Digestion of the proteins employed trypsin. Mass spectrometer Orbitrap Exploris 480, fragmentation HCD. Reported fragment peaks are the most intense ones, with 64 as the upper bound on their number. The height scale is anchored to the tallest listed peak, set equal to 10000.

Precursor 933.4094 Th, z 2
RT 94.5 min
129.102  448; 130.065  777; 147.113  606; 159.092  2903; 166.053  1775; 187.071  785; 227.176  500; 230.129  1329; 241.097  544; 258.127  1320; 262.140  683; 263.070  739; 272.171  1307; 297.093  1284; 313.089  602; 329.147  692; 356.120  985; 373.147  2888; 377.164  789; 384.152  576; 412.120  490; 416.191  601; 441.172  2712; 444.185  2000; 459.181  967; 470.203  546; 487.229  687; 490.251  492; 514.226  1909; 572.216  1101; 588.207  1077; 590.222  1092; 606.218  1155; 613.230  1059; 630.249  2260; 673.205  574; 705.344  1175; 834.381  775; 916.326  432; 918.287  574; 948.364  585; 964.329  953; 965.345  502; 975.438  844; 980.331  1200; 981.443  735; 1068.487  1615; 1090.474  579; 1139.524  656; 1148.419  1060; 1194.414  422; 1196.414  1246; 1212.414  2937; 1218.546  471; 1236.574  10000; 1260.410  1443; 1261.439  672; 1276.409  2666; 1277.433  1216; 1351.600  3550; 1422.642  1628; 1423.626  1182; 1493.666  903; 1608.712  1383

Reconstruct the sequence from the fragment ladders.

Neutral precursor mass: 1864.804 Da, from m/z 933.4094 at charge 2+.

From the C-terminus, the y series, with water plus one proton (19.018) as its origin:
y1 147.113: +128.095 = K
y2 262.140: +115.027 = D
y3 377.164: +115.024 = D
y4 490.251: +113.087 = L/I
y6 705.344: +215.093 = perhaps N + T, or Q + S (order unknown)
y7 834.381: +129.037 = E
y8 981.443: +147.062 = F
y9 1068.487: +87.044 = S
y10 1139.524: +71.037 = A
y11 1236.574: +97.050 = P
y12 1351.600: +115.026 = D
y13 1422.642: +71.042 = A
y14 1493.666: +71.024 = A
y15 1608.712: +115.046 = D
Between the last y ion and the whole peptide (MH+): 257.10 = perhaps A + W, or C(+57.02) + P, or E + Q (order unknown)

b series, reading in from the N-terminus, initial value a proton (1.007):
b2 258.127: +257.120 = perhaps A + W, or E + K, or E + Q (order unknown)
b3 373.147: +115.020 = D
b4 444.185: +71.038 = A
b(n) 630.249: +186.064 = perhaps W, or A + D, or E + G (order unknown)

These steps get as far as <gap 257.120>DAADPASFE<gap 215.093>LDDK, leaving the gaps open. Read L as L or I.

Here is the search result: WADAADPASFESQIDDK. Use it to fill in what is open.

Gap 257.120 -> WA (257.116)
Gap 215.093 -> SQ (215.091)
Whole peptide: calculated 1864.812 Da, measured 1864.804.

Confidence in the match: confident, 99%
Identified fragments: 129.102 [y1-18] | 147.113 [y1] | 159.092 [immonium W] | 187.071 [int. AD] | 230.129 [a2] | 258.127 [b2] | 262.140 [y2] | 329.147 [int. ADAA] | 373.147 [b3] | 377.164 [y3] | 416.191 [a4] | 444.185 [b4] | 490.251 [y4] | 630.249 [b6] | 705.344 [y6] | 834.381 [y7] | 981.443 [y8] | 1068.487 [y9] | 1139.524 [y10] | 1218.546 [y11-18] | 1236.574 [y11] | 1351.600 [y12] | 1422.642 [y13] | 1493.666 [y14] | 1608.712 [y15]